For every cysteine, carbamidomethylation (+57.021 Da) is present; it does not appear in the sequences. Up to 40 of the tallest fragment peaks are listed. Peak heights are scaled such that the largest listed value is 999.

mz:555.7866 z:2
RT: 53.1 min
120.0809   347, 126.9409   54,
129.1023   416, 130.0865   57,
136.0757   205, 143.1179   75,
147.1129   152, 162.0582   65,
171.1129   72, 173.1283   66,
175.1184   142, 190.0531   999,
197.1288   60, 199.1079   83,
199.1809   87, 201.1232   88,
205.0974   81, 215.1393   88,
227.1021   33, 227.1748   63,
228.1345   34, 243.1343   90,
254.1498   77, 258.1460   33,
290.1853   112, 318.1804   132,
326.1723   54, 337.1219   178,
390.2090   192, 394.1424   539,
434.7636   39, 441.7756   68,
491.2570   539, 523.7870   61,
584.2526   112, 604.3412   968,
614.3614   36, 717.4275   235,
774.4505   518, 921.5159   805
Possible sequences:
#1 (ac)-M(ox)FGIITGGTR (prob. 0.99)
Modified residues: acetylation on the N-terminus and oxidation on M1 | Precursor mass error: +4.2 ppm | Explained intensity: 78% | Cleavages seen: 7 of 9 | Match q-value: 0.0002 | Organism: Stylophora pistillata | Neutral mass: 1109.559 Da | Residues the ladder does not order: G7-T9
Fragment assignments: 190.0531 [b1], 604.3412 [y6], 921.5159 [y9], 491.2570 [y5], 394.1424 [b3], 774.4505 [y8], 120.0809 [immonium F], 717.4275 [y7], 390.2090 [y4], 337.1219 [b2], 175.1184 [y1], 318.1804 [int(FGI)], 215.1393 [int(IT)], 199.1809 [int(II-CO)], 205.0974 [int(FG)], 143.1179 [int(GI-CO)], 171.1129 [int(GI)], 162.0582 [a1], 227.1748 [int(II)], 523.7870 [precursor-CH4SO^2], 197.1288 [int(IT-H2O)]

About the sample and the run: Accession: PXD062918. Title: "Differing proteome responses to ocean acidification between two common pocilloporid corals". Taxonomy: Stylophora pistillata. Experimental condition: material: whole body tissue; treatment: seawater pCO2 ~940 ppm; time: 62 days; medium: seawater at 28 C; method: Q Exactive HF, label-free. Protease for the digest: trypsin. Precursor fragmentation: HCD.